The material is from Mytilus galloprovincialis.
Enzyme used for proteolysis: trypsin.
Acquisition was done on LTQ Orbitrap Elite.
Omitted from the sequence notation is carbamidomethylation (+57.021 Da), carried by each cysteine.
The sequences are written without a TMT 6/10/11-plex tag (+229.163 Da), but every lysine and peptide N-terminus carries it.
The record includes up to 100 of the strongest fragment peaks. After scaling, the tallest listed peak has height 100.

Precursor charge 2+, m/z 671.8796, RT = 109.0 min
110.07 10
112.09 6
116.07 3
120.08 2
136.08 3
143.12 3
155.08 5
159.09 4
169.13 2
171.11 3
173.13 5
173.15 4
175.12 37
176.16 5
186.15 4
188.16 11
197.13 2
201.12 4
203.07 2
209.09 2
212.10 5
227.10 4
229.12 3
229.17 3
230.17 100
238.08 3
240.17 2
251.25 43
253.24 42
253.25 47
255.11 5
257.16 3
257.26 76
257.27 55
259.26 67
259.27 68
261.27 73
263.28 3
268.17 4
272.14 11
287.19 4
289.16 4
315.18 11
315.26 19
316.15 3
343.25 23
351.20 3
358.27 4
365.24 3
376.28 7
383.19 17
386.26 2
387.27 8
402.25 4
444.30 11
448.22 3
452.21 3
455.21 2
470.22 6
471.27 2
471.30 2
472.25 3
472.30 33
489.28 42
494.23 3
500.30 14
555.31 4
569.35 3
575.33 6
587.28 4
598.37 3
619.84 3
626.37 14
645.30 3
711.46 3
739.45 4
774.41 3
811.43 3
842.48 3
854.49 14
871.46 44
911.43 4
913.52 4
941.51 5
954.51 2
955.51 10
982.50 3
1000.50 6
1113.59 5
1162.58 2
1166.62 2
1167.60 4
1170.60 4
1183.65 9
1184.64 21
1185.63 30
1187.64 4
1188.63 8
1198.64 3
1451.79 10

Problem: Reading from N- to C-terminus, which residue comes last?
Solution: That is arginine (R).

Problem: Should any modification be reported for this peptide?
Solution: No, nothing to report.

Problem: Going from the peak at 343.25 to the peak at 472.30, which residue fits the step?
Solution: The spacing comes out at 129.05. That corresponds to glutamate (E), residue mass 129.04.

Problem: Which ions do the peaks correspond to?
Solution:
mz,ion
175.12,y1 +R
289.16,y2 +N
402.25,y3 +L
489.28,y4 +S
774.41,y7 +GLD
871.46,y8 +P
1000.50,y9 +E
343.25,b1 +L
472.30,b2 +E
569.35,b3 +P
626.37,b4 +G
739.45,b5 +L
854.49,b6 +D
941.51,b7 +S
272.14,y2-NH3
471.27,y4-H2O
472.25,y4-NH3
587.28,y5-NH3
982.50,y9-H2O
315.26,a1
444.30,a2
598.37,a4
711.46,a5
913.52,a7
268.17,internal PGL
316.15,internal LDS
383.19,internal PGLD
470.22,internal PGLDS
112.09,imm(R-NH3)
230.17,whole tag

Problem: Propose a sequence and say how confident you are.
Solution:
1. LEPGLDSLNR 0.99

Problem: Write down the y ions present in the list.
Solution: y1, y2, y3, y4, y7, y8 and y9.

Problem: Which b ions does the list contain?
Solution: b1, b2, b3, b4, b5, b6 and b7.

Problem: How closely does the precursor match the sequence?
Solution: Against the calculated m/z of 671.8800, the error is -0.6 ppm.